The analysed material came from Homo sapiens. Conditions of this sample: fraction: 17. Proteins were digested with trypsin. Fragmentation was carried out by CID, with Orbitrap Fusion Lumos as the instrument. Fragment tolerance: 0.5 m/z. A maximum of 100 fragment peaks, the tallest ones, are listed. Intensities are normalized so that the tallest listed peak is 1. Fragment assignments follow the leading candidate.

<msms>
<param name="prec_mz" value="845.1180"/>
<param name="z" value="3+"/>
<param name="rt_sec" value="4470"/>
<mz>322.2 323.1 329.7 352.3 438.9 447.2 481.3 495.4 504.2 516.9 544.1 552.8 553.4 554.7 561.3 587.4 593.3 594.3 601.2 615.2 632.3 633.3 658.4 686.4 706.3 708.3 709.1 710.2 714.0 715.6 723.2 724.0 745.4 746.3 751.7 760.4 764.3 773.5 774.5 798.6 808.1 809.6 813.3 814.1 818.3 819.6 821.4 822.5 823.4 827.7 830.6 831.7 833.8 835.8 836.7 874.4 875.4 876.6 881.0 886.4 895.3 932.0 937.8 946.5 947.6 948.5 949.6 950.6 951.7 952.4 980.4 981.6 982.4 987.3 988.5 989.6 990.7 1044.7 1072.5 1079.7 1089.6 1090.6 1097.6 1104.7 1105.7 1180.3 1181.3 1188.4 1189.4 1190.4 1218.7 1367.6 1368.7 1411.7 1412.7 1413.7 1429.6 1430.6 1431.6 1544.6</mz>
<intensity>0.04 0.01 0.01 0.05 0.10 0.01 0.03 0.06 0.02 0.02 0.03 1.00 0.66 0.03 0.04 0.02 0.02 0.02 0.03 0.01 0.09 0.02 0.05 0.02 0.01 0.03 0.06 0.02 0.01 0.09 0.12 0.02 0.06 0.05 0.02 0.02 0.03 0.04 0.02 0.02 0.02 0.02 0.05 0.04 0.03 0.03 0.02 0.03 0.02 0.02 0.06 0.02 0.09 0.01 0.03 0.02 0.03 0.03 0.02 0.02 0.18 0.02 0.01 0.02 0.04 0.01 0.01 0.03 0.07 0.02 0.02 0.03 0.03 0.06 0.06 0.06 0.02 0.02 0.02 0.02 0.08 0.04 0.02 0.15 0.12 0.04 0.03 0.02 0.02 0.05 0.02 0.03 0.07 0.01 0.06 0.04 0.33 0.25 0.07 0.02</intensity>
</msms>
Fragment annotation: 438.9 (b3²⁺), 552.8 (b5²⁺), 561.3 (y5), 632.3 (y6), 633.3 (y6 isotope), 715.6 (y13²⁺), 723.2 (b8²⁺), 745.4 (y7), 830.6 (b10²⁺), 895.3 (b11²⁺), 951.7 (b12²⁺), 988.5 (y9), 1089.6 (y10), 1090.6 (y10 isotope), 1104.7 (b5), 1105.7 (b5 isotope), 1180.3 (b17²⁺), 1412.7 (y13-NH3), 1413.7 (y13-NH3 isotope), 1429.6 (y13), 1430.6 (y13 isotope), 1544.6 (y14)
Best candidate: (tmt)-K(tmt)VW(kyn)LDPNETNEIANANSR
Confidence: 90%
Close rivals: n/a
PTMs: a TMT 6/10/11-plex tag on the N-terminus, a TMT 6/10/11-plex tag on K1 and oxidation to kynurenine on W3 | Formula: C103[13C]8H179N29[15N]2O36 | Backbone bonds with an ion: 10 of 17 | Order not shown by the fragments: K1-W3, P6-E8, N14-S17